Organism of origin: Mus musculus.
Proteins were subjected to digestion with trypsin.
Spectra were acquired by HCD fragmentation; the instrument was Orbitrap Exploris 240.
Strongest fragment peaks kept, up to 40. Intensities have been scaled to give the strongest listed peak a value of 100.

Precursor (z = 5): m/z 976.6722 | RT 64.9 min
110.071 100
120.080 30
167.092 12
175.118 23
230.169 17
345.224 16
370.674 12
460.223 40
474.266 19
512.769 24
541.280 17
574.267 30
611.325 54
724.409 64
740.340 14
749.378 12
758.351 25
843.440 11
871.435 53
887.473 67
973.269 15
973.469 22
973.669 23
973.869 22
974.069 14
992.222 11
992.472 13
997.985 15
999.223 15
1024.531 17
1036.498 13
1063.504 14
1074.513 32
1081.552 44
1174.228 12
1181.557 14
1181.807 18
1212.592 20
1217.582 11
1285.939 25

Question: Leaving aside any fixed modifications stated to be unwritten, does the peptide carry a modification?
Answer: Yes: a TMT 6/10/11-plex tag on the N-terminus, carbamidomethylation on C18 and a TMT 6/10/11-plex tag on K22.

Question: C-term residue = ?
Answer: Arginine (R).

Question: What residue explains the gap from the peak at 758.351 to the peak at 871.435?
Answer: The spacing comes out at 113.084. That corresponds to leucine or isoleucine (L/I), residue mass 113.084.

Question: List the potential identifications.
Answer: [+229.1629]-DDNPSLPPFERPEAEAMC[+57.0215]TSFK[+229.1629]ENPTTFMGHYLHEVAR
Estimated probability: 99%

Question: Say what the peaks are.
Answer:
imm(H) 110.07
y7 887.47
y6 724.41
y5 611.33
b6 871.44
y9 1081.55
b2 460.22
b24+++ 1074.51
imm(F) 120.08
b3 574.27
b5 758.35
b30+++ 1285.94
y8++ 512.77
y1 175.12
precursor-NH3^5 iso2 973.67
precursor-NH3^5 iso3 973.87
precursor-NH3^5 iso1 973.47
y4 474.27
cleaved tag 230.17
y9++ 541.28
y8 1024.53
y3 345.22
b16++ 997.99
precursor-NH3^5 973.27
b17++ 1063.50
b5-H2O 740.34
b23+++ 1036.50
b11++ 749.38
b27+++ 1174.23
a6 843.44

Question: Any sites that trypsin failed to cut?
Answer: The missed-cleavage count is 1, with no cut after K22.

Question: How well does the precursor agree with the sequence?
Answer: 0.0 ppm, based on a calculated m/z of 976.6722.

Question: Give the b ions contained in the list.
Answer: b2, b3, b5, b6, b11, b16, b17, b23, b24, b27 and b30.

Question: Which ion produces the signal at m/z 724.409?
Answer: m/z 724.409, ion y6, the last 6 residues (LHEVAR), charge 1+.